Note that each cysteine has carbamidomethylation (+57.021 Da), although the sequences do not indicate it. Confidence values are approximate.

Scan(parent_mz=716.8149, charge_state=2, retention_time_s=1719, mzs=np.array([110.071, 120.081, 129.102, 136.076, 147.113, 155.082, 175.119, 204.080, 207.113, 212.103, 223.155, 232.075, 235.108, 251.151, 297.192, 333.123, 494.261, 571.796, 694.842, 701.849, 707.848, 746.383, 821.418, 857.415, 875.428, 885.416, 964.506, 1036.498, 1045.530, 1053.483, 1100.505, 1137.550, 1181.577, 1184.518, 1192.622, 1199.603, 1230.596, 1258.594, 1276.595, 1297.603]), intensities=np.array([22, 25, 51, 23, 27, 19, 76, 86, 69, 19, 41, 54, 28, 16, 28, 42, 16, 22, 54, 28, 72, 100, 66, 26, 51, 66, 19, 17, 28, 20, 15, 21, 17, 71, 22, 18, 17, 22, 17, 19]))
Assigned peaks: 120.081 imm F, 129.102 y(1)-H2O, 147.113 y(1), 204.080 a(2), 232.075 b(2), 333.123 b(3), 494.261 y(4), 821.418 y(7)-CH4SO, 885.416 y(7), 1100.505 y(9), 1137.550 y(10)-CH4SO, 1184.518 y(10)-NH3
Top candidate: CATSQPM(ox)FFAEK (prob. 90%)
Chemical formula: C62H93N15O20S2; Theoretical neutral mass: 1431.6163 Da; Error: -0.7 ppm; Precursor neutral mass: 1431.615 Da; Order not fixed by the main ion series: C1-A2, S4-Q5, P6-F8, F9-E11

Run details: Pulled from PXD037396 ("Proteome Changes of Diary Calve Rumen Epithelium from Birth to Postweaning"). Sampled organism(s): Bos taurus. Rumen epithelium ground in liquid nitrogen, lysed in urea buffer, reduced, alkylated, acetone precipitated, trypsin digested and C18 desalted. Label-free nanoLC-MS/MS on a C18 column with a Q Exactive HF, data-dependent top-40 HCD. Conditions of this sample: strain: Holstein; material: rumen epithelium. Proteins were cut into peptides with trypsin. Measured on Q Exactive HF (HCD).